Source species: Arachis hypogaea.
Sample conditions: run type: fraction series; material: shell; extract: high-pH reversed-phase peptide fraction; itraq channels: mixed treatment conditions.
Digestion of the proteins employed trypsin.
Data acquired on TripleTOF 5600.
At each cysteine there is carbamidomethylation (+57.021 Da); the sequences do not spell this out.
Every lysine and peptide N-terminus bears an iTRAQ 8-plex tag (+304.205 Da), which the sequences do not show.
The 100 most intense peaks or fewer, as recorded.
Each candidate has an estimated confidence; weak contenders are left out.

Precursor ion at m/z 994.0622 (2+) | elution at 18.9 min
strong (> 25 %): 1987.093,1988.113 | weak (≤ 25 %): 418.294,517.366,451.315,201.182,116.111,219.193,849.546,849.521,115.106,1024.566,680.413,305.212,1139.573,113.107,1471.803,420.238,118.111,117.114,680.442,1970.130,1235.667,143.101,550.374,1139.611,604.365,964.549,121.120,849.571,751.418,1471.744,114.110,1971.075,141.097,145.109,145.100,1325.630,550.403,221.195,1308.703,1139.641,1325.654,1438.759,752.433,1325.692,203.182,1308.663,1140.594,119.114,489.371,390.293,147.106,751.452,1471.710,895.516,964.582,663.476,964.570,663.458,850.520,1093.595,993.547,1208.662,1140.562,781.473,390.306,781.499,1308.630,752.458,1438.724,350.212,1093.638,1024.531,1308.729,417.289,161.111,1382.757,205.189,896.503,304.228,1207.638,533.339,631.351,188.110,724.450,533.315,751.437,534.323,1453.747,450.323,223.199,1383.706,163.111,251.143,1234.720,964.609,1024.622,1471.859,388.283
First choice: LVYTNENGEIVK [tentative] or LVYTNENGELVK [tentative]
I/L variants: identical fragment masses.
Observed mass: 1986.110 Da
Fragment ions (first sequence): reporter ion (113.11) | reporter ion (114.11) | reporter ion (115.11) | reporter ion (116.11) | reporter ion (117.11) | reporter ion (118.11) | reporter ion (119.11) | reporter ion (121.12) | intact tag (305.21) | a1 (390.31) | b1 (418.29) | y1 (451.32) | a2 (489.37) | b2 (517.37) | y3 (663.48) | b3 (680.44) | b4 (781.47) | y5 (849.55) | b5 (895.52) | b6 (1024.57) | y10-NH3 (1453.75)